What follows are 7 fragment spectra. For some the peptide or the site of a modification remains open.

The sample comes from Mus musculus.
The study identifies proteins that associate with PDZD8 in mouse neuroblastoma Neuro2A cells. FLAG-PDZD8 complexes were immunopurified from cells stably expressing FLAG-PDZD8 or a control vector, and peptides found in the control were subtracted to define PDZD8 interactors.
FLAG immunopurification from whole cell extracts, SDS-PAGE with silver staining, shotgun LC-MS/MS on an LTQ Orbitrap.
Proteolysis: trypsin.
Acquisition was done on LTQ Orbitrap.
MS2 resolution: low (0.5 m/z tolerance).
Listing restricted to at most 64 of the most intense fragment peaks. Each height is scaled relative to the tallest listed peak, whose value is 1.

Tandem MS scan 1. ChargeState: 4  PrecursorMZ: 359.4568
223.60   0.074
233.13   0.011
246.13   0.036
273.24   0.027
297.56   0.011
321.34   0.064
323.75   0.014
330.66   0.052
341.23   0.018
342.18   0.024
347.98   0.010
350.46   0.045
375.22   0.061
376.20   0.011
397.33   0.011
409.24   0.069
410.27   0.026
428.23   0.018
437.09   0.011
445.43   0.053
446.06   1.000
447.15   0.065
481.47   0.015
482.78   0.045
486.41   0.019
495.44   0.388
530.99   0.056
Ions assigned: 246.13: y2, 375.22: y3, 495.44: b9^2, 530.99: b10^2, 376.20: y3+i
Top hit: VHLSRPEAVAEVK - 0.99
Mass error: -0.7 ppm
Bond coverage: 3 of 12
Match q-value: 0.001
Taxon: Mus musculus
Order not fixed by the main ion series: V1-V9, V12-K13

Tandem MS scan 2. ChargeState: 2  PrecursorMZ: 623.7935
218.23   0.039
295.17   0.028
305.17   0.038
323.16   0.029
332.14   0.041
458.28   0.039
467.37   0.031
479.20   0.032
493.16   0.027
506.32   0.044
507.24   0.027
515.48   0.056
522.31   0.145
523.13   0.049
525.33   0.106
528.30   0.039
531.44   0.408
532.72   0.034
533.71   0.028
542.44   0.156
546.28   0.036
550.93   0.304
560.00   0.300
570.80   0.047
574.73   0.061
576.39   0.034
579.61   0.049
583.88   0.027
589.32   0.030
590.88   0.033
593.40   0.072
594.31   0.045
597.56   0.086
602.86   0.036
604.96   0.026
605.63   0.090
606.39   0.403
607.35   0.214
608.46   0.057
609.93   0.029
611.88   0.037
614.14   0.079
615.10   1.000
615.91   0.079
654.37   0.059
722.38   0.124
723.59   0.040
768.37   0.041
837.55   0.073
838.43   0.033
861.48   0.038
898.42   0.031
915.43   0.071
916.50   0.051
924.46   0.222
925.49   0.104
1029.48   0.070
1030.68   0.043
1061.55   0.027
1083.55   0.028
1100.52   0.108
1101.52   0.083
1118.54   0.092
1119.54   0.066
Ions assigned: 218.23: y2, 332.14: y3, 479.20: y4, 593.40: y5, 722.38: y6, 837.55: y7, 924.46: y8, 1061.55: y9, 531.44: y9^2, 1118.54: y10, 560.00: y10^2, 323.16: b3, 525.33: b5, 654.37: b6, 768.37: b7, 915.43: b8, 1029.48: b9, 1100.52: b10, 576.39: y5-NH3, 522.31: y9-H2O^2, 305.17: b3-H2O, 898.42: b8-NH3, 1083.55: b10-NH3, 295.17: a3, 550.93: b10^2 or y10-H2O^2, 615.10: prec-H2O^2, 838.43: y7+i, 916.50: b8+i, 925.49: y8+i, 1030.68: b9+i, 1119.54: y10+i
Top hit: KGHSDENFNAK - 0.99
Mass error: -1.1 ppm
Bond coverage: 10 of 10
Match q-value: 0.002
Taxon: Mus musculus
Order not fixed by the main ion series: none

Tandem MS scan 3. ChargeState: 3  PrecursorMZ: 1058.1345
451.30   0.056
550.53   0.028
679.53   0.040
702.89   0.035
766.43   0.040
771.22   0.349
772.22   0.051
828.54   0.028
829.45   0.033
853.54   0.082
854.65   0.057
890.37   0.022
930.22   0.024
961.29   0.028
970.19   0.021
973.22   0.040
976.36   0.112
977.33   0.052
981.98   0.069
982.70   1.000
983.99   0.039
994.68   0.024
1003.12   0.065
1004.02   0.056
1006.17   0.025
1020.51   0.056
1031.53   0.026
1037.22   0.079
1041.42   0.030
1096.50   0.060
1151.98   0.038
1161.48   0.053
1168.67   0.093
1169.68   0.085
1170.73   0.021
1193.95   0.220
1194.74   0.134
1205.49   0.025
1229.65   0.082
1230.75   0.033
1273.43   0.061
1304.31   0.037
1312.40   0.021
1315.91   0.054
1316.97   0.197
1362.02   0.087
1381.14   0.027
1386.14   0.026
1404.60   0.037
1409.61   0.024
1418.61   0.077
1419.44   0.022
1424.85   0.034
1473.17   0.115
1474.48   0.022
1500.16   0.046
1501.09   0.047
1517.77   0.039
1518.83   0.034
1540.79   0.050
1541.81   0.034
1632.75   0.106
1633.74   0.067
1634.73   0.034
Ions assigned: 451.30: y3, 550.53: y4, 679.53: y5, 766.43: y6, 853.54: y7, 982.70: y8, 1168.67: y9, 1540.79: y12, 771.22: y12^2, 828.54: y13^2, 973.22: y16^2, 1193.95: y20^2, 1517.77: b15, 1632.75: b16, 1003.12: b19^2, 1312.40: b24^2, 1362.02: b25^2, 976.36: y26-H2O^3, 854.65: y7+i, 1169.68: y9+i, 1518.83: b15+i, 1541.81: y12+i, 1633.74: b16+i
Top hit: DLPSESSAPTKDSSDDPQM[Oxidation]WESSEVLYR - 0.90
Mass error: -0.3 ppm
Bond coverage: 11 of 27
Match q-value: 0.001
Taxon: Mus musculus
Order not fixed by the main ion series: D1-A8, P9-D12, S13-D15, P17-M19, L26-R28

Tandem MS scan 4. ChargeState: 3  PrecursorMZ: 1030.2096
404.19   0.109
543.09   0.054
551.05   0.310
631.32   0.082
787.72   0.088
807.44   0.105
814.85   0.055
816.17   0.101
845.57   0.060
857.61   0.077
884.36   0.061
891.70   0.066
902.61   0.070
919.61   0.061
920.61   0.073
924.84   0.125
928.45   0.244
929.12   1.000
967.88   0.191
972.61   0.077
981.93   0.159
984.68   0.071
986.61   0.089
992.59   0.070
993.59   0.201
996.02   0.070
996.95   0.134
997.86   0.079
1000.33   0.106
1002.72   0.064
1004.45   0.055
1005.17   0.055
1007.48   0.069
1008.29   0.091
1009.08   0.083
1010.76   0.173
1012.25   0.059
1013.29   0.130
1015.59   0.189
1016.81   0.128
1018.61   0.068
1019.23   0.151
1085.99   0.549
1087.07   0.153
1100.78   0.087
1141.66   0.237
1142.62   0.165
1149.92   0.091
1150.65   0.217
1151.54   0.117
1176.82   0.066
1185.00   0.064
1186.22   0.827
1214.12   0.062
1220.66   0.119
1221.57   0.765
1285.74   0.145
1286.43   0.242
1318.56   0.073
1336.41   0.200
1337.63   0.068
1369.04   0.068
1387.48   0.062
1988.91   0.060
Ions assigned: 807.44: y7, 404.19: y7^2, 1100.78: y10, 551.05: y10^2, 787.72: y14^2, 816.17: y15^2, 928.45: y17^2, 992.59: y18^2, 1085.99: y20^2, 1149.92: y21^2, 1185.00: y22^2, 1220.66: y23^2, 924.84: y26^3, 967.88: y27^3, 996.95: y28^3, 1018.61: b10, 857.61: b17^2, 1988.91: b19, 1141.66: b22^2, 631.32: b6-H2O, 1000.33: b10-H2O
Top hit: TSETTEAAQVSKPQGPTFKPPVPPRPQGR - 0.90
Mass error: -1.0 ppm
Bond coverage: 15 of 28
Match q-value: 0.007
Taxon: Mus musculus
Order not fixed by the main ion series: T4-E6, P13-Q14, P16-T17, F18-K19, P20-V22, P23-R29

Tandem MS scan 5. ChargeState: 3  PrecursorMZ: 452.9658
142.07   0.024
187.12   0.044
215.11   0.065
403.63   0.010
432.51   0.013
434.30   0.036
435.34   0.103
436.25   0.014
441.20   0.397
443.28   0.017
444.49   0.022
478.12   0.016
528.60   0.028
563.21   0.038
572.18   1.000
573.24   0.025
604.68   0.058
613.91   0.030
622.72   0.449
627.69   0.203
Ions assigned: 528.60: y9^2, 572.18: y10^2, 622.72: y11^2, 215.11: b2
Top hit: ITSTLQVLKLIK - 0.90
Mass error: +0.3 ppm
Bond coverage: 3 of 11
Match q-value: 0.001
Taxon: Mus musculus
Order not fixed by the main ion series: T4-K12

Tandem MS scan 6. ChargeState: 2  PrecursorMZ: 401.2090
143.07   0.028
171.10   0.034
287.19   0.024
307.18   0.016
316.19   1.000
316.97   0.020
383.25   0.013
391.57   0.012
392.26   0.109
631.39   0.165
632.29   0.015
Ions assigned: 631.39: y5, 316.19: y5^2, 171.10: b2, 287.19: y2-NH3, 143.07: a2, 392.26: prec-H2O^2, 632.29: y5+i
Top hit: GLPTEER - 0.60

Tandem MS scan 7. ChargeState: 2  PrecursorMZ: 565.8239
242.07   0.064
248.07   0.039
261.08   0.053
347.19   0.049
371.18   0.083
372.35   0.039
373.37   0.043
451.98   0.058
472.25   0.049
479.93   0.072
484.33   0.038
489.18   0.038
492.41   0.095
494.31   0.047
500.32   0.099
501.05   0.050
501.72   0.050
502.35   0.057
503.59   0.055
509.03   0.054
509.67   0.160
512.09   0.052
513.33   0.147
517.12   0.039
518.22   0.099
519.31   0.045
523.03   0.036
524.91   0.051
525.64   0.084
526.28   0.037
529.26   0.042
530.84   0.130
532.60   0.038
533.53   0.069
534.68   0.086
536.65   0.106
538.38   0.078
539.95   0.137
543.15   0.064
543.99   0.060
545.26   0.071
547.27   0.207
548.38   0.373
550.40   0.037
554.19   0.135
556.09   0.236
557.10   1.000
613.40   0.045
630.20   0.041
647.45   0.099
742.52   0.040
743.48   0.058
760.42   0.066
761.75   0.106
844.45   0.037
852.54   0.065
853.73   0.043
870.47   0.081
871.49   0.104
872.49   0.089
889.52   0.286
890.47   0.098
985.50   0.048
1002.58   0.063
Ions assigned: 261.08: y2, 518.22: y4, 647.45: y5, 760.42: y6, 889.52: y7, 242.07: b2, 371.18: b3, 484.33: b4, 613.40: b5, 870.47: b7, 871.49: y7-H2O, 852.54: b7-H2O, 500.32: y4-H2O or y8-H2O^2, 557.10: prec-H2O^2, 519.31: y4+i, 853.73: b7-H2O+i, 890.47: y7+i
Top hit: LKELEKENK - 0.99
Mass error: -0.9 ppm
Bond coverage: 5 of 8
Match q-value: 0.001
Taxon: Mus musculus
Order not fixed by the main ion series: L1-K2, K6-E7, N8-K9